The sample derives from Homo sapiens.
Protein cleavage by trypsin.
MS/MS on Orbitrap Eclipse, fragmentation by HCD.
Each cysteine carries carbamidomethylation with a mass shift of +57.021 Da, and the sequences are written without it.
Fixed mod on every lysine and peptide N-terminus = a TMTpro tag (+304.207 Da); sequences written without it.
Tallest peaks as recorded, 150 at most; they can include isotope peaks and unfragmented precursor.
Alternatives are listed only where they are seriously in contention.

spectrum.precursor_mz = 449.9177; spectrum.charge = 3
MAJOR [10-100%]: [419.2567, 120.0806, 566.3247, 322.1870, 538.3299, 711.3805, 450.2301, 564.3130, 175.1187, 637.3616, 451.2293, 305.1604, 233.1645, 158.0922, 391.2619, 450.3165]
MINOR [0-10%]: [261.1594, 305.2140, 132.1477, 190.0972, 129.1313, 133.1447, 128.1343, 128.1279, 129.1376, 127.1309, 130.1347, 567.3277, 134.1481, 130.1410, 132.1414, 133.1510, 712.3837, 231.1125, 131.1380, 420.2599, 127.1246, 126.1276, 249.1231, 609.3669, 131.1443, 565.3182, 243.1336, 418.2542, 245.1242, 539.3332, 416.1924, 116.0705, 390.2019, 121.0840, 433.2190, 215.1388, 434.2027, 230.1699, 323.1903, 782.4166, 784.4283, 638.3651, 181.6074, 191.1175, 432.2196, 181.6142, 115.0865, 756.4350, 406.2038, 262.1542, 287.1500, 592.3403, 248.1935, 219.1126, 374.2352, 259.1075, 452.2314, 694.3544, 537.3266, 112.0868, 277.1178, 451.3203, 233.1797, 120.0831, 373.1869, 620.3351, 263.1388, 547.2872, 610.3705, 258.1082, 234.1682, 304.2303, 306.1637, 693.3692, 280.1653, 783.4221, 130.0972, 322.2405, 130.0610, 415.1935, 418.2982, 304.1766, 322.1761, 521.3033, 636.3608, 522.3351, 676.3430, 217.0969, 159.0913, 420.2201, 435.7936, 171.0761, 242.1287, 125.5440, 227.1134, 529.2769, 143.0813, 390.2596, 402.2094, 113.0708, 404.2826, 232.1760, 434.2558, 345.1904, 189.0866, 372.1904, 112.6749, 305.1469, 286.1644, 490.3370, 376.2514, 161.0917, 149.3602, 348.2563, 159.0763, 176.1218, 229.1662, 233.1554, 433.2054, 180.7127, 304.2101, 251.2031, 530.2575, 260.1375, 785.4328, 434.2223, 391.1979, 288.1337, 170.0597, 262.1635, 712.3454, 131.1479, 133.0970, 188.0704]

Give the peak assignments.
ion	m/z
y1	175.1187
y2	322.1870
y4	564.3130
y5	711.3805
y6	782.4166
b1	419.2567
b2	566.3247
b3	637.3616
b4	784.4283
y1-17	158.0922
y2-18	304.1766
y2-17	305.1604
y3-18	433.2190
y3-17	434.2027
y4-17	547.2872
y5-18	693.3692
y5-17	694.3544
b3-17	620.3351
a1	391.2619
a2	538.3299
a3	609.3669
a4	756.4350
internal FA-28	191.1175
internal LE-28	215.1388
internal FA	219.1126
internal FL-28	233.1645
internal LE	243.1336
internal EF-28	249.1231
internal EF-18	259.1075
internal FL	261.1594
internal EF	277.1178
internal FLE-18	372.1904
internal FLE	390.2019
Imm-R-17	112.0868
Imm-F	120.0806
whole tag	305.2140
tag reporter	126.1276
tag reporter	127.1246
tag reporter	127.1309
tag reporter	128.1279
tag reporter	128.1343
tag reporter	129.1313
tag reporter	129.1376
tag reporter	130.1347
tag reporter	130.1410
tag reporter	131.1380
tag reporter	131.1443
tag reporter	131.1479
tag reporter	132.1414
tag reporter	132.1477
tag reporter	133.1447
tag reporter	133.1510
tag reporter	134.1481
Imm-F iso1	121.0840
y1 iso1	176.1218
internal FL-28 iso1	234.1682
internal FL iso1	262.1635
y2-17 iso1	306.1637
y2 iso1	323.1903
b1 iso1	420.2599
y3-18 iso1	434.2223
a2 iso1	539.3332
y4 iso1	565.3182
b2 iso1	567.3277
a3 iso1	610.3705
b3 iso1	638.3651
y5 iso1	712.3837
y6 iso1	783.4221
b4 iso1	785.4328

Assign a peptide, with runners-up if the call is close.
NFAFLEFR 0.99